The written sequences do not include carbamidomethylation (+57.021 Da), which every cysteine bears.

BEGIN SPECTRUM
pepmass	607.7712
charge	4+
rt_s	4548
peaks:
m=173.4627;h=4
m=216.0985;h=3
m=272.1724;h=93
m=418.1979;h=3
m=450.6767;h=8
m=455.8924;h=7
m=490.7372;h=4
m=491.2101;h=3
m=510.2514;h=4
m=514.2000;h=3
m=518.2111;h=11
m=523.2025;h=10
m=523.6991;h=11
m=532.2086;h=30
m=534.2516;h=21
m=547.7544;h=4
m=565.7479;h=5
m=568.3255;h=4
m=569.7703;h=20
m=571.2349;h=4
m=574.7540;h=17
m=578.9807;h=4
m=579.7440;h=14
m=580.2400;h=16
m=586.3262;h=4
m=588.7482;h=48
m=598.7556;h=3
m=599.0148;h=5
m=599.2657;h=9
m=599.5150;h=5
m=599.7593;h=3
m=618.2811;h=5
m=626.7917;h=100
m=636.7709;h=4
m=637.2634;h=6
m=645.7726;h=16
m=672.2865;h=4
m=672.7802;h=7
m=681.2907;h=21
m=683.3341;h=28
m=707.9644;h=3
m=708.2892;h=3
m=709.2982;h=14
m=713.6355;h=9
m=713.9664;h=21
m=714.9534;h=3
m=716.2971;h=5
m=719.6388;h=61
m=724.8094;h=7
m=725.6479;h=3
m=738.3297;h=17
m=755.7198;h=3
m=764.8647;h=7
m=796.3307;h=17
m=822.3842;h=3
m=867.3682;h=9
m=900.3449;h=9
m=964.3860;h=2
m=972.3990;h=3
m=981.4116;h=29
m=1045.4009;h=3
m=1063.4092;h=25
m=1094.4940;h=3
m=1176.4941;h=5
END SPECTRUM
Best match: SQNSHGSSDYINASPIMDHDPR [fairly high, 90%]
Error: +2.0 ppm | Matched intensity: 77% | Backbone bonds with an ion: 9 of 21 | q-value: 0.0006 | Neutral mass: 2427.056 Da | Order not fixed by the main ion series: S1-Q2, N3-S8, P15-D20, P21-R22
What each peak is:
b(2): 216.10
y(2): 272.17
y(11)^3: 418.20
b(9)^2: 450.68
y(12)^3: 455.89
y(8)^2: 490.74
y(13)^3: 510.25
b(10)-H2O^2: 523.20
b(10)-NH3^2: 523.70
b(10)^2: 532.21
y(9)^2: 534.25
y(10)^2: 569.77
b(11)-H2O^2: 579.74
b(11)-NH3^2: 580.24
b(11)^2: 588.75
y(11)-NH3^2: 618.28
y(11)^2: 626.79
b(12)-H2O^2: 636.77
b(12)-NH3^2: 637.26
b(12)^2: 645.77
b(13)-H2O^2: 672.29
b(13)-NH3^2: 672.78
b(13)^2: 681.29
y(12)^2: 683.33
int PIMDHD: 709.30
b(14)-NH3^2: 716.30
b(20)^3: 719.64
b(14)^2: 724.81
y(20)^3: 738.33
y(13)^2: 764.86
y(14)^2: 822.38
b(9): 900.34
b(10)-H2O: 1045.40
b(10): 1063.41
b(11): 1176.49

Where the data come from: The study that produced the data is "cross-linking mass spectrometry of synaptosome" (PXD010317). Organism of origin: Mus musculus. The protease here was trypsin. Acquired on LTQ Orbitrap Elite with CID.